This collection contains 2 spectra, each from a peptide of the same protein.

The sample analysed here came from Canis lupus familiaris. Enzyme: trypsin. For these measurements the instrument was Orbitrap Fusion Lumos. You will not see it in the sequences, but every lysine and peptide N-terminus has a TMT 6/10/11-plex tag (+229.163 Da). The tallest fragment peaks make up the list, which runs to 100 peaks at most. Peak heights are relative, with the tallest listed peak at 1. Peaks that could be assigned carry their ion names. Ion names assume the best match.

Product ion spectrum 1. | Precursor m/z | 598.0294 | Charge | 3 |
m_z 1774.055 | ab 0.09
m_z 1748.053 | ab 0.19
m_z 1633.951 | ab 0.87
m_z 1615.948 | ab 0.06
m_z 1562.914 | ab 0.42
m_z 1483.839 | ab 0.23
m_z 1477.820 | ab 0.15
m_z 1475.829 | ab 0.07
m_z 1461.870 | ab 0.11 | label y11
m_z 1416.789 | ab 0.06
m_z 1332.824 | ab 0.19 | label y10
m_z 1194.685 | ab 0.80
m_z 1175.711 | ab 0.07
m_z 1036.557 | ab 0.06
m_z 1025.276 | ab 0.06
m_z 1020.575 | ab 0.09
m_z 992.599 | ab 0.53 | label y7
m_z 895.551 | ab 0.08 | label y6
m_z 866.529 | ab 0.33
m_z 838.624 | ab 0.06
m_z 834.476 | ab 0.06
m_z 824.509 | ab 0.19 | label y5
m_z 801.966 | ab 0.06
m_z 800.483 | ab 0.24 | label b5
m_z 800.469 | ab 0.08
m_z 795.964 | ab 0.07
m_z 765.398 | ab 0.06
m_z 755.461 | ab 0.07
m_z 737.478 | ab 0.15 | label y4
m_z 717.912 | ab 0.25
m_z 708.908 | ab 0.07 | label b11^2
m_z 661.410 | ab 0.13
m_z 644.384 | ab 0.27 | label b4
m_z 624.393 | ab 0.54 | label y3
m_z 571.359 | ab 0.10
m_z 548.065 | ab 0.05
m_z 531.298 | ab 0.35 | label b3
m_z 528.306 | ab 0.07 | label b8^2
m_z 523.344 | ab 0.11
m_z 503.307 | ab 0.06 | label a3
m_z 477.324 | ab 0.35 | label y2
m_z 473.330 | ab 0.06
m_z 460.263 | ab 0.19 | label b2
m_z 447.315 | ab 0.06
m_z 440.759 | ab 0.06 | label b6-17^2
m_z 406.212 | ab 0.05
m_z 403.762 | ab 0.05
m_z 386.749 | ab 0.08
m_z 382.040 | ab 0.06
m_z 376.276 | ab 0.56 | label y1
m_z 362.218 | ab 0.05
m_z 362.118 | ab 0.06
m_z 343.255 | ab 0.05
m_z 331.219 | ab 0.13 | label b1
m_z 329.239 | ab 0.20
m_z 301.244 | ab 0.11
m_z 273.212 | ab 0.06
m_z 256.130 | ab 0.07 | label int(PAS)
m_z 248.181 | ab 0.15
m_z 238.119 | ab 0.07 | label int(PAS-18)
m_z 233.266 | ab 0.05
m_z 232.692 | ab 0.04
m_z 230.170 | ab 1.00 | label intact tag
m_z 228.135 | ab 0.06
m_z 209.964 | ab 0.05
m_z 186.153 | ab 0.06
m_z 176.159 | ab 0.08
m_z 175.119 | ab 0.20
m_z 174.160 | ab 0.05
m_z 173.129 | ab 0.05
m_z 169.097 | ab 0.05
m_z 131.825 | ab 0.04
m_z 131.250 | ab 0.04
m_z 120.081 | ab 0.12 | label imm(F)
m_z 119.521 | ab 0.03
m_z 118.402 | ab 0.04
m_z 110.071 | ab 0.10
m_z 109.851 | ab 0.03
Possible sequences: {"TEAIRPASIFTK": 0.99}

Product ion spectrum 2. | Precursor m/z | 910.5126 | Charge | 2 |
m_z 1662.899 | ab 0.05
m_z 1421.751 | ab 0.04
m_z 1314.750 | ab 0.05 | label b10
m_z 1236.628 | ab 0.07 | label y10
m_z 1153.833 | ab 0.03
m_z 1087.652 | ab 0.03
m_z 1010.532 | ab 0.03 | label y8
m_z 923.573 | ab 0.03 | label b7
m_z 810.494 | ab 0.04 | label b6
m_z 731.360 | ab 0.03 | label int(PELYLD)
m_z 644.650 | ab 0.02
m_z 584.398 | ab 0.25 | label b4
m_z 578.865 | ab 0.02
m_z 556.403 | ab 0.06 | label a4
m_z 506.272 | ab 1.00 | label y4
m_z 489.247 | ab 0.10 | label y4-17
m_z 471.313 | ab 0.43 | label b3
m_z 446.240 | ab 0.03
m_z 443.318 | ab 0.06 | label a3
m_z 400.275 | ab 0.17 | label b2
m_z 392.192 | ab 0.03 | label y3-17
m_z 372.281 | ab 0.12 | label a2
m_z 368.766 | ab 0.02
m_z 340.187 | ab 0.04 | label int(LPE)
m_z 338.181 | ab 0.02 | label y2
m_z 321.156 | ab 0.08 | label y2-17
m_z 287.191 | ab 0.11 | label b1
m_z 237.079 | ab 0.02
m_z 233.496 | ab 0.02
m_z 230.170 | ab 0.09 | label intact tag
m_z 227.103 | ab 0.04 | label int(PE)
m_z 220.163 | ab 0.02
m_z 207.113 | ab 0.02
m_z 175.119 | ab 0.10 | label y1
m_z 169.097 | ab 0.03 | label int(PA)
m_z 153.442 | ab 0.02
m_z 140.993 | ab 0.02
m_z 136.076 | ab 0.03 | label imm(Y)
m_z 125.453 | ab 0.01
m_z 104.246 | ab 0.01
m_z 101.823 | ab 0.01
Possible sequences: {"GIALPELYLDPAYR": 0.99}

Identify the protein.
Carnitine O-palmitoyltransferase 2, mitochondrial (CPT2, A0A8C0PW96).

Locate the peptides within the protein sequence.
TEAIRPASIFTK (500-511), GIALPELYLDPAYR (568-581).

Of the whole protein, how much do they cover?
Residues covered: 26; residues in the protein: 682; coverage: 4%.